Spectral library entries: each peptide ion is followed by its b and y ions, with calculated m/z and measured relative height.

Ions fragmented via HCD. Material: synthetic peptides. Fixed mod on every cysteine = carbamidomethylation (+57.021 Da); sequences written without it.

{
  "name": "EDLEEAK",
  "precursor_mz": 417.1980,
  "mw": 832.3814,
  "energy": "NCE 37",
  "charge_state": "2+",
  "data": [[147.113, 0.750, "y1"], [218.150, 1.000, "y2"], [245.077, 0.084, "b2"], [295.163, 0.014, "y5 2+"], [347.193, 0.274, "y3"], [358.161, 0.059, "b3"], [476.235, 0.526, "y4"], [487.203, 0.013, "b4"], [589.319, 0.223, "y5"], [704.346, 0.068, "y6"]]
}

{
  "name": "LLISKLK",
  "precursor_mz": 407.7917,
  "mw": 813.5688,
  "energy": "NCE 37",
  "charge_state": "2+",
  "data": [[147.113, 0.263, "y1"], [227.175, 0.538, "b2"], [260.197, 0.571, "y2"], [294.708, 0.015, "y5 2+"], [388.292, 0.312, "y3"], [475.324, 1.000, "y4"], [555.386, 0.171, "b5"], [588.408, 0.949, "y5"], [701.492, 0.325, "y6"]]
}

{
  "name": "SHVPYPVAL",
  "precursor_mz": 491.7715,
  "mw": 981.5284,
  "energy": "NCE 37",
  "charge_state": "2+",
  "data": [[132.102, 0.471, "y1"], [203.139, 0.371, "y2"], [211.113, 0.006, "b4 2+"], [225.098, 0.536, "b2"], [292.645, 0.010, "b5 2+"], [302.207, 0.005, "y3"], [324.167, 1.000, "b3"], [341.171, 0.044, "b6 2+"], [399.260, 0.014, "y4"], [421.219, 0.120, "b4"], [584.283, 0.962, "b5"], [681.336, 0.039, "b6"], [780.404, 0.044, "b7"], [851.441, 0.008, "b8"]]
}

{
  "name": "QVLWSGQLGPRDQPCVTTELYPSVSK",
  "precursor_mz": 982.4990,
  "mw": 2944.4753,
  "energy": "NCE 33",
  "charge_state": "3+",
  "data": [[147.113, 0.048, "y1"], [228.134, 0.445, "b2"], [234.145, 0.234, "y2"], [333.213, 0.095, "y3"], [341.218, 0.292, "b3"], [420.245, 0.052, "y4"], [517.298, 1.000, "y5"], [527.298, 0.025, "b4"], [614.330, 0.013, "b5"], [671.351, 0.016, "b6"], [680.361, 0.228, "y6"], [740.871, 0.017, "y13 2+"], [793.445, 0.082, "y7"], [911.457, 0.025, "b16 2+"], [922.488, 0.043, "y8"], [940.465, 0.033, "y16 2+"], [988.991, 0.033, "y17 2+"], [1017.502, 0.118, "y18 2+"], [1023.536, 0.057, "y9"], [1074.044, 0.046, "y19 2+"], [1124.583, 0.140, "y10"], [1138.073, 0.017, "y20 2+"], [1166.584, 0.081, "y21 2+"], [1210.100, 0.123, "y22 2+"], [1223.652, 0.035, "y11"], [1303.139, 0.100, "y23 2+"], [1359.681, 0.084, "y24 2+"], [1480.735, 0.040, "y13"]]
}

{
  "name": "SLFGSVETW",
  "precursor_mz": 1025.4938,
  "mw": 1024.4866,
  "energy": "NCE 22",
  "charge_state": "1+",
  "data": [[201.123, 0.015, "b2"], [205.097, 0.038, "y1"], [306.145, 0.139, "y2"], [348.192, 0.041, "b3"], [405.213, 0.109, "b4"], [435.187, 0.103, "y3"], [492.245, 0.207, "b5"], [534.256, 0.153, "y4"], [591.314, 0.467, "b6"], [621.288, 0.198, "y5"], [678.309, 0.231, "y6"], [720.356, 0.835, "b7"], [821.404, 1.000, "b8"], [825.378, 0.541, "y7"], [938.462, 0.015, "y8"]]
}

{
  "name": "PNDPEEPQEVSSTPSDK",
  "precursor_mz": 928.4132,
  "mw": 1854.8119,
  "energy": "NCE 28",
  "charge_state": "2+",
  "data": [[212.103, 0.205, "b2"], [327.130, 0.683, "b3"], [446.225, 0.491, "y4"], [547.272, 0.081, "y5"], [553.225, 0.128, "b5"], [682.268, 0.521, "b6"], [721.336, 0.288, "y7"], [765.352, 0.286, "y14 2+"], [820.405, 0.227, "y8"], [1135.490, 0.106, "b10"], [1174.559, 1.000, "y11"], [1303.601, 0.117, "y12"], [1529.697, 0.399, "y14"], [1644.724, 0.127, "y15"]]
}

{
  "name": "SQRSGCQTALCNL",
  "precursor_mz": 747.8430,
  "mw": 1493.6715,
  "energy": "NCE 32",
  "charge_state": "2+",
  "data": [[132.102, 0.019, "y1"], [216.098, 0.059, "b2"], [246.145, 0.309, "y2"], [372.199, 0.115, "b3"], [406.175, 0.444, "y3"], [453.198, 0.127, "b8 2+"], [459.231, 0.045, "b4"], [488.717, 0.281, "b9 2+"], [516.253, 0.049, "b5"], [519.260, 0.049, "y4"], [545.259, 0.136, "b10 2+"], [590.297, 0.018, "y5"], [625.274, 0.014, "b11 2+"], [676.283, 0.122, "b6"], [682.296, 0.014, "b12 2+"], [804.342, 0.272, "b7"], [905.389, 0.295, "b8"], [976.427, 0.835, "b9"], [1089.511, 1.000, "b10"], [1249.541, 0.286, "b11"], [1279.588, 0.052, "y11"]]
}

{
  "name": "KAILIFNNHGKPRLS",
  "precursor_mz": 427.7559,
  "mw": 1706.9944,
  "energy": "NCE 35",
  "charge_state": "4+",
  "data": [[106.050, 0.290, "y1"], [110.071, 0.353, "Imm-H"], [200.139, 0.084, "b2"], [219.134, 0.033, "y2"], [236.648, 0.016, "y4 2+"], [313.223, 0.455, "b3"], [375.235, 0.217, "y3"], [390.544, 0.039, "y10 3+"], [397.735, 0.391, "y7 2+"], [426.307, 0.970, "b4"], [445.263, 0.016, "b12 3+"], [454.757, 0.168, "y8 2+"], [472.288, 0.509, "y4"], [511.778, 0.524, "y9 2+"], [527.307, 0.018, "y14 3+"], [539.392, 0.195, "b5"], [585.312, 1.000, "y10 2+"], [600.383, 0.083, "y5"], [641.854, 0.133, "y11 2+"], [657.404, 0.463, "y6"], [794.463, 0.115, "y7"], [908.506, 0.045, "y8"]]
}

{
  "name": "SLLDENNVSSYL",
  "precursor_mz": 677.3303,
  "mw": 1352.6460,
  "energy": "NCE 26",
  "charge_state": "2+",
  "data": [[132.102, 0.382, "y1"], [201.123, 0.445, "b2"], [295.165, 1.000, "y2"], [314.207, 0.099, "b3"], [382.197, 0.083, "y3"], [429.234, 0.089, "b4"], [469.229, 0.169, "y4"], [786.363, 0.367, "b7"], [885.431, 0.521, "b8"], [972.463, 0.116, "b9"], [1059.495, 0.271, "b10"]]
}

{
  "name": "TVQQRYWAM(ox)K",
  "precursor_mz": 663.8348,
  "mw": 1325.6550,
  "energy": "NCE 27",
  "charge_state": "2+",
  "data": [[147.113, 0.413, "y1"], [201.123, 0.246, "b2"], [294.148, 0.618, "y2"], [329.182, 0.152, "b3"], [365.185, 0.606, "y3"], [517.264, 0.158, "b8 2+"], [551.265, 0.222, "y4"], [563.777, 1.000, "y8 2+"], [776.405, 0.445, "b6"], [962.484, 0.458, "b7"], [998.488, 0.215, "y7"], [1033.521, 0.810, "b8"], [1126.546, 0.539, "y8"], [1180.557, 0.389, "b9"]]
}

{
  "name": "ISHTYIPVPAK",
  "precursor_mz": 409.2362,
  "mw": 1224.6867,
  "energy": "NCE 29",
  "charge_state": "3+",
  "data": [[147.113, 0.331, "y1"], [201.123, 0.133, "b2"], [218.150, 0.128, "y2"], [256.166, 0.149, "y5 2+"], [315.203, 1.000, "y3"], [338.182, 0.044, "b3"], [406.719, 0.048, "b7 2+"], [414.271, 0.056, "y4"], [439.230, 0.090, "b4"], [456.253, 0.033, "b8 2+"], [511.324, 0.284, "y5"], [602.293, 0.231, "b5"], [715.377, 0.104, "b6"], [812.430, 0.041, "b7"]]
}